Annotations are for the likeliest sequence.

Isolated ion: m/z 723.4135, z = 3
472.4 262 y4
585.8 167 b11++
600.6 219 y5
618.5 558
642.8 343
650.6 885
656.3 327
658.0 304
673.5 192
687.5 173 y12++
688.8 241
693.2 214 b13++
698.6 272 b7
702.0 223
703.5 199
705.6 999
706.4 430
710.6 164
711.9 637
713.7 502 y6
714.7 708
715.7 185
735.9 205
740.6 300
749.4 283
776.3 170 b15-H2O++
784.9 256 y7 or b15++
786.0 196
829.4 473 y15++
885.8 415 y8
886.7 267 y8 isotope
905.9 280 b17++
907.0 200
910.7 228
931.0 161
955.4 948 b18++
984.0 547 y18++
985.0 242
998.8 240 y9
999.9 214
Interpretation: TTPVLGEPM(ox)DILTALQLVLK
P(correct): 99%
Chemical formula: C98H170N22O30S; Theoretical neutral mass: 2167.2174 Da; Error: +0.6 ppm; Explained intensity: 39%; Bonds covered: 12 of 19; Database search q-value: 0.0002; Source protein: 40S ribosomal protein S12 (SELMODRAFT_271964, D8RNS1); Order taken from the database: P3-L5, G6-E7, M9-I11, L19-K20

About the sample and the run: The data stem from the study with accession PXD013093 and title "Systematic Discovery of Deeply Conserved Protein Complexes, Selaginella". The sample under study is from Selaginella moellendorffii. Sample details: run type: fraction series; material: green tissue; extract: native protein extract, size exclusion chromatography; fraction: SEC fraction 05. Enzyme: trypsin. Analysis was carried out on Orbitrap Fusion Lumos. Expect fragment mass errors of up to 0.5 m/z.